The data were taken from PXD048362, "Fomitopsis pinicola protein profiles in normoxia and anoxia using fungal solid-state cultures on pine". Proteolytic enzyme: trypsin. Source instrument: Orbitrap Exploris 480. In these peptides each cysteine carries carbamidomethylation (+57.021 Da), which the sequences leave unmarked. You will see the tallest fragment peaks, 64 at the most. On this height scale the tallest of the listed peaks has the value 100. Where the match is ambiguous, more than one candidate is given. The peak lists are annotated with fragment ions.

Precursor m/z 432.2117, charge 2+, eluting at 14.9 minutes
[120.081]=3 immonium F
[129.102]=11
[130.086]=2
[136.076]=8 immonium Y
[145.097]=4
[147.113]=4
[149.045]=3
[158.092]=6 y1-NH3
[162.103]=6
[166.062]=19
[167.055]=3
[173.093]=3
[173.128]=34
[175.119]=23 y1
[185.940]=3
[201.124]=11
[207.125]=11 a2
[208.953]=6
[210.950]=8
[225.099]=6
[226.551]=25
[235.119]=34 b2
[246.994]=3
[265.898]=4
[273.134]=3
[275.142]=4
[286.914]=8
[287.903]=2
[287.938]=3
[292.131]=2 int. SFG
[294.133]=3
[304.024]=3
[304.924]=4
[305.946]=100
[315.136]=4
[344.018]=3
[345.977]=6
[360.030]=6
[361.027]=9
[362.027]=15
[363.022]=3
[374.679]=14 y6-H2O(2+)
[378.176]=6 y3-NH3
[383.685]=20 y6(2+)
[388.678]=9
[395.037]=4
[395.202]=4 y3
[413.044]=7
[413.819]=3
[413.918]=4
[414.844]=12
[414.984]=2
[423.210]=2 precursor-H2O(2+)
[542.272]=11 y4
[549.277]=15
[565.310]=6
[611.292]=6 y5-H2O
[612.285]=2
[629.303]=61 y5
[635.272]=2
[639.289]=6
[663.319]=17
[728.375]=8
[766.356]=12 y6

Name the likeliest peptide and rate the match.
PHSFGYR - almost certain

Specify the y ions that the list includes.
y1, y3, y4, y5 and y6.